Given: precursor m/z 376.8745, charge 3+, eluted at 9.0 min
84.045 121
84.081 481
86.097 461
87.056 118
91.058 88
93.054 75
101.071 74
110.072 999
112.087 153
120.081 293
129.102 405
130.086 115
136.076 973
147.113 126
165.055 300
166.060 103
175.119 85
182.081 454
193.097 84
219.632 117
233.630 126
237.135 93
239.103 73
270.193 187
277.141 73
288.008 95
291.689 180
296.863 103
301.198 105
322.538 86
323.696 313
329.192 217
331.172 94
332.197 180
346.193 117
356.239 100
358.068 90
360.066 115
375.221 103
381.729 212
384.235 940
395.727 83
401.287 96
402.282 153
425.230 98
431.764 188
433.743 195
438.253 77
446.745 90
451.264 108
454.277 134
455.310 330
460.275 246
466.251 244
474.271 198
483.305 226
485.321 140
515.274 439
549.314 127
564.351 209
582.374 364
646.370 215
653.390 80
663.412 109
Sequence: VHRPRMIGY - high, 99%
Formula: C50H81N17O11S; Theoretical neutral mass: 1127.6022 Da; Mass error: -0.5 ppm; Bond coverage: 5 of 8; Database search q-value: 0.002; Organism: Homo sapiens; Order not fixed by the main ion series: R3-R5, M6-I7
Annotated peaks: [(110.072, "imm. H"), (136.076, "imm. Y"), (86.097, "imm. L/I"), (182.081, "y1"), (515.274, "y8++"), (323.696, "b5++"), (474.271, "b8++"), (112.087, "imm. R-NH3"), (375.221, "b3-H2O"), (237.135, "b2"), (446.745, "y7++"), (239.103, "y2")]

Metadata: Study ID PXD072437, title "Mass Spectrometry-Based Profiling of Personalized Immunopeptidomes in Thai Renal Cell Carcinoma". This sample is of Homo sapiens origin. The sample: material: kidney tumour tissue; clinical group: renal cell carcinoma; extract: HLA class I immunopeptides (W6/32 immunoprecipitation); fraction: 1. Enzyme field: none; sample not digested. Mass spectrometer used: Q Exactive HF.